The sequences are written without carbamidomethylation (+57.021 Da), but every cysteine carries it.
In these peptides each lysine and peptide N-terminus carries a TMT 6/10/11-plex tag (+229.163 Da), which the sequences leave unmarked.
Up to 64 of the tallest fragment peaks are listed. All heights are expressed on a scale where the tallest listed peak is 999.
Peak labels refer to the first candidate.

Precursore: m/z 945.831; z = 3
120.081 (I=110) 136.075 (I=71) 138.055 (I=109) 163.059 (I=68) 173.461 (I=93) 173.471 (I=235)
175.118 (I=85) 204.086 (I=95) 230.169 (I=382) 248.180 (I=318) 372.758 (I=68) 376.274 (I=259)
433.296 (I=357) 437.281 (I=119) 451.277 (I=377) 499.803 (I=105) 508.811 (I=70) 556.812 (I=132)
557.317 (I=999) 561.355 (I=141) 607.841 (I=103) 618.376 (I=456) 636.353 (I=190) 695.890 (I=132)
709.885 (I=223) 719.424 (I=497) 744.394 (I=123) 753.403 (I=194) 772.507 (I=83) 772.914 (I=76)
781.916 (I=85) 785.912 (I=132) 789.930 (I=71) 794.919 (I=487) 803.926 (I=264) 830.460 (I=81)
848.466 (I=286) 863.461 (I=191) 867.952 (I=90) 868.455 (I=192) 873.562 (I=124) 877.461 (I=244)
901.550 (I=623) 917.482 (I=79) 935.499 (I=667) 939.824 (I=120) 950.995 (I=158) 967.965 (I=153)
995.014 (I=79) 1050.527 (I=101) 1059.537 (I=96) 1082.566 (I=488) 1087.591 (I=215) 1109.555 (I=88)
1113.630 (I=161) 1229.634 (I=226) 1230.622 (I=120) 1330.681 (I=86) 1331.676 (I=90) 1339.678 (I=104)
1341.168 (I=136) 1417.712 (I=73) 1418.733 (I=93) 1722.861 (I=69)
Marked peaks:
* 376.274 = y1
* 433.296 = y2
* 561.355 = y3
* 618.376 = y4
* 719.424 = y5
* 848.466 = y6
* 935.499 = y7
* 1082.566 = y8
* 1229.634 = y9
* 1330.681 = y10
* 1417.712 = y11
* 1722.861 = y14
* 967.965 = y16^2+
* 772.507 = b3
* 901.550 = b4
* 451.277 = b4^2+
* 499.803 = b5^2+
* 1113.630 = b6
* 557.317 = b6^2+
* 607.841 = b7^2+
* 636.353 = b8^2+
* 709.885 = b9^2+
* 753.403 = b10^2+
* 803.926 = b11^2+
* 877.461 = b12^2+
* 950.995 = b13^2+
* 1109.555 = b16^2+
* 830.460 = y6-H2O
* 917.482 = y7-H2O
* 744.394 = b10-H2O^2+
* 794.919 = b11-H2O^2+
* 868.455 = b12-H2O^2+
* 1050.527 = b15-NH3^2+
* 939.824 = precursor-H2O^3+
* 120.081 = immonium F
* 230.169 = cleaved tag
* 1331.676 = y10 isotope
Proposed sequence: KNAEPDTGFSTFFSETGQGK
Confidence: confident
Calculated mass: 2834.4695 Da; Bonds covered: 17 of 19; Species: Chaetomium thermophilum; Precursor neutral mass: 2834.471 Da

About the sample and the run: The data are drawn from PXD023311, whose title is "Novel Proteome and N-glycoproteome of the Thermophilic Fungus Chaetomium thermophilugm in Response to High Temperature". The sample analysed here came from Thermochaetoides thermophila. Conditions of this sample: strain: CGMCC 3.17990; material: mycelium; medium: CCM medium; time: 3 days growth; temperature: 30, 50 and 55 °C mixed in one TMT set; fraction: 5. Proteins were cut into peptides with trypsin. Instrument and fragmentation method: Q Exactive Plus, HCD.